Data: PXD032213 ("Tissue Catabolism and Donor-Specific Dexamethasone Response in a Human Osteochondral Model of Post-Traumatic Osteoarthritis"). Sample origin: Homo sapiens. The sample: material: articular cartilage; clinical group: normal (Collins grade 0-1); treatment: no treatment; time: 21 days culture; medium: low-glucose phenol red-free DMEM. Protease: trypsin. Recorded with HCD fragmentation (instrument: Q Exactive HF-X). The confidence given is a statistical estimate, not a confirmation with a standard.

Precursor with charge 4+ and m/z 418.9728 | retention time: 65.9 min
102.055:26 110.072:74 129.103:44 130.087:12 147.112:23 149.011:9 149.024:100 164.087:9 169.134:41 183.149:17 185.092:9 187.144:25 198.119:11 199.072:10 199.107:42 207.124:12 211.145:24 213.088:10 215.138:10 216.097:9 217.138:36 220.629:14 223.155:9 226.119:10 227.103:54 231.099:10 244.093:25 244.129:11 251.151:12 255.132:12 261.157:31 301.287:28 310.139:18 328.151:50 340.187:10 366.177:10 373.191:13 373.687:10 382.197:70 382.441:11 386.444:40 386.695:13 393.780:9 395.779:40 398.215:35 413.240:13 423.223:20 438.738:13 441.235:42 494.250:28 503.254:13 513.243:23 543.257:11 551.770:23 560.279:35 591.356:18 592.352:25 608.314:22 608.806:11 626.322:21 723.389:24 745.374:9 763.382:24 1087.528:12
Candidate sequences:
* LPETLNELHLDHNK - very strong, 99%
Mods: none
Chemical formula: C73H117N21O24
Bond coverage: 12 of 13
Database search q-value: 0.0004
Taxon: Homo sapiens
Observed mass: 1671.862 Da
Specificity: one end was not made by the enzyme
Residues the ladder does not order: L1-P2
Explained peaks: {"110.072": "H immonium", "382.197": "y6(2+)", "227.103": "internal PE", "328.151": "internal PET", "129.103": "y1-H2O", "441.235": "b4", "199.107": "internal PE-CO", "398.215": "y3", "560.279": "y9(2+)", "261.157": "y2", "494.250": "y8-H2O(2+)", "102.055": "E immonium", "244.093": "internal NE", "187.144": "internal TL-CO", "763.382": "y6", "211.145": "b2", "551.770": "y9-NH3(2+)", "147.112": "y1", "513.243": "y4", "608.314": "y5-H2O", "626.322": "y5", "423.223": "b4-H2O", "310.139": "internal PET-H2O", "183.149": "a2", "413.240": "a4", "373.191": "y6-H2O(2+)", "503.254": "y8(2+)", "438.738": "y7(2+)", "130.087": "y1-NH3", "255.132": "y6(3+)", "251.151": "internal LH", "244.129": "y2-NH3", "340.187": "b3", "373.687": "y6-NH3(2+)", "213.088": "internal ET-H2O", "231.099": "internal ET", "366.177": "internal HLD", "215.138": "internal TL", "223.155": "internal LH-CO", "216.097": "internal NE-CO", "745.374": "y6-H2O"}